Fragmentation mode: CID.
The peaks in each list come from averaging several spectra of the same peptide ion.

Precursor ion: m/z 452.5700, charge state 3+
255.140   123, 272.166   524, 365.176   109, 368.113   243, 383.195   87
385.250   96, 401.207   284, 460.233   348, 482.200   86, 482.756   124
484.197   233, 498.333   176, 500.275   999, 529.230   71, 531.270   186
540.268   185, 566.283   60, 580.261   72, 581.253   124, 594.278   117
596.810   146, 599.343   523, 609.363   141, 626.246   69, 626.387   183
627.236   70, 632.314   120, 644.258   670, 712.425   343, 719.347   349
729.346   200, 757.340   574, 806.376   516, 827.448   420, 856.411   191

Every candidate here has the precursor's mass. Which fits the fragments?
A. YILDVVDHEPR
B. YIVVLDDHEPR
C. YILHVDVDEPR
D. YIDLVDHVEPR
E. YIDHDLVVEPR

The peptide is YIDHDLVVEPR (E).

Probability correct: 99%
Explained peaks:
  255.140 y2-NH3
  272.166 y2
  368.113 internal-DHD
  383.195 y3-H2O
  401.207 y3
  482.756 y8++
  500.275 y4
  529.230 b4
  540.268 y9++
  596.810 y10++
  599.343 y5
  626.246 b5-H2O
  644.258 b5
  712.425 y6
  729.346 a6
  757.340 b6
  827.448 y7
  856.411 b7